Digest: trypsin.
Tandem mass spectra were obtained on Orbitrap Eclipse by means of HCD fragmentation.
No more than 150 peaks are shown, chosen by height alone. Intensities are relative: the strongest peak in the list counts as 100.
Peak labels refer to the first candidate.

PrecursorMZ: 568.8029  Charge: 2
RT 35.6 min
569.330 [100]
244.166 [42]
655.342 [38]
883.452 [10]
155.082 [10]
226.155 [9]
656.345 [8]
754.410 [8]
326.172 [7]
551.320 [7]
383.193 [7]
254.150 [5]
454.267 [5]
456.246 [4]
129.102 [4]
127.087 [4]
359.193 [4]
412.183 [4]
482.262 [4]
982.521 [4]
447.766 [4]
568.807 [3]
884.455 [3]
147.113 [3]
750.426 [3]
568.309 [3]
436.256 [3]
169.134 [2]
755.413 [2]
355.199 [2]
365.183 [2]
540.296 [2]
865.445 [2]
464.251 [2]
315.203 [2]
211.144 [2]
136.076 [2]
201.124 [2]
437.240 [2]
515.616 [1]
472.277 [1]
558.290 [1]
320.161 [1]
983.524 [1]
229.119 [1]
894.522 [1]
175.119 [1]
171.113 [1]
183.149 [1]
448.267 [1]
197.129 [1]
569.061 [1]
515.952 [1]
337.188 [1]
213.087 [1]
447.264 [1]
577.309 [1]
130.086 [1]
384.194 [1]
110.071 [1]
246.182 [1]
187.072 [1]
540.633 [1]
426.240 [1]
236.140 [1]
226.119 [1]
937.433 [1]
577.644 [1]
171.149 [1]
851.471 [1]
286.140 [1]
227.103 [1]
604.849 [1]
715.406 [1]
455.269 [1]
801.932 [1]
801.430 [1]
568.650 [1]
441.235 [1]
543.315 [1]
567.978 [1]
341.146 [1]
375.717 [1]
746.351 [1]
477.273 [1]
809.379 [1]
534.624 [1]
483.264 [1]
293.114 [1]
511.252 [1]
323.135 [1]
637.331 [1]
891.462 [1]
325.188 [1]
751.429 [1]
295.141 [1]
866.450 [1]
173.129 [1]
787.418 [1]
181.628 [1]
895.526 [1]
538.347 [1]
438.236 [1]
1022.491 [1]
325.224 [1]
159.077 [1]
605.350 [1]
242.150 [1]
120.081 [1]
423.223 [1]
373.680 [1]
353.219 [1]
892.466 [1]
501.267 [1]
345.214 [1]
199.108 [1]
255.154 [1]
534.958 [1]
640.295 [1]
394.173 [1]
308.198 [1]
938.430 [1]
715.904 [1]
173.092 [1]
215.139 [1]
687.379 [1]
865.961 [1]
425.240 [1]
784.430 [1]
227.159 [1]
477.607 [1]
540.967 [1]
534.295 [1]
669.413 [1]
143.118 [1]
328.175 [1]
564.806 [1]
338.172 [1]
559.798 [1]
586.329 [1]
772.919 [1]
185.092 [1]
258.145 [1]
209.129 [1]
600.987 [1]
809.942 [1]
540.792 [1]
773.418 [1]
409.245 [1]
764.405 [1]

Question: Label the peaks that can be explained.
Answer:
127.087	a2
129.102	y1-H2O
130.086	y1-NH3
147.113	y1
155.082	b2
159.077	internal GE-CO
169.134	internal PV-CO
187.072	internal GE
197.129	internal PV
201.124	internal VE-CO
226.155	a3
227.159	a3 13C
229.119	internal VE
236.140	b3-H2O
244.166	y2
254.150	b3
255.154	b3 13C
315.203	y3
326.172	internal PVE
328.175	y7^2+
341.146	internal PGGE
355.199	a4
365.183	b4-H2O
383.193	b4
384.194	b4 13C
412.183	internal PGGEA
425.240	internal PVEV
454.267	a5
455.269	a5 13C
464.251	b5-H2O
482.262	b5
483.264	b5 13C
501.267	y5
540.296	y11^2+
540.792	y11^2+ 13C
558.290	y6
559.798	precursor-H2O^2+
637.331	y7-H2O
655.342	y7
656.345	y7 13C
754.410	y8
755.413	y8 13C
865.445	y9-H2O
866.450	y9-H2O 13C
883.452	y9
884.455	y9 13C
982.521	y10
983.524	y10 13C

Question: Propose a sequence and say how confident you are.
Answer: GPVEVPGGEAPK (99%)

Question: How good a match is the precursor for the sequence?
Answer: From the calculated m/z, 568.8009, an error of +3.4 ppm follows.

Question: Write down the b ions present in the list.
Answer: b2, b3, b4 and b5.